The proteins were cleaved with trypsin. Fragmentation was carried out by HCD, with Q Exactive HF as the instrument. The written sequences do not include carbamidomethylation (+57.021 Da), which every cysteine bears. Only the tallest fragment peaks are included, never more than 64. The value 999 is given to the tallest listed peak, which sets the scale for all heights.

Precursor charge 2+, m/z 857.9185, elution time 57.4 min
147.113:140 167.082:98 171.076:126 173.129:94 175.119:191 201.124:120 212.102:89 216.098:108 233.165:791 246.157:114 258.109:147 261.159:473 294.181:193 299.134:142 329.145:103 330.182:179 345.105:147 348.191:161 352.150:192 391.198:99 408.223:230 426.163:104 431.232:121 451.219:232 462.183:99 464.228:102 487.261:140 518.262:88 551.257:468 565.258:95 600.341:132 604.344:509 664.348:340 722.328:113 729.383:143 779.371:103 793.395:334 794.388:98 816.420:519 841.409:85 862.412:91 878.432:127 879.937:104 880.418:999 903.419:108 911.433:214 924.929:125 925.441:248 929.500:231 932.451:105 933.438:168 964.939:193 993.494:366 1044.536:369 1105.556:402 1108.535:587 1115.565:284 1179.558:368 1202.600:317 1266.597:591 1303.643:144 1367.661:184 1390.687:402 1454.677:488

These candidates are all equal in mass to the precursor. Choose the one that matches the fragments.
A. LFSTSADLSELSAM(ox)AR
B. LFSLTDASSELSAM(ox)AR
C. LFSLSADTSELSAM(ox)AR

Option: A; peptide: LFSTSADLSELSAM(ox)AR.

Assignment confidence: confident
Assigned peaks: y1 +R (175.119), y2 +A (246.157), y4 +AM(ox) (464.228), y5 +S (551.257), y6 +L (664.348), y7 +E (793.395), y8 +S (880.418), y9 +L (993.494), y10 +D (1108.535), y11 +A (1179.558), y12 +S (1266.597), y13 +T (1367.661), y14 +S (1454.677), b2 +LF (261.159), b3 +S (348.191), b7 (722.328), y5-CH4SO (487.261), y6-CH4SO (600.341), y7-CH4SO (729.383), y8-CH4SO (816.420), y8-H2O (862.412), y9-CH4SO (929.500), y10-CH4SO (1044.536), y11-CH4SO (1115.565), y12-CH4SO (1202.600), y13-CH4SO (1303.643), y14-CH4SO (1390.687), b3-H2O (330.182), b4-H2O (431.232), b5-H2O (518.262), a2 (233.165), internal LS-CO (173.129), internal LS (201.124)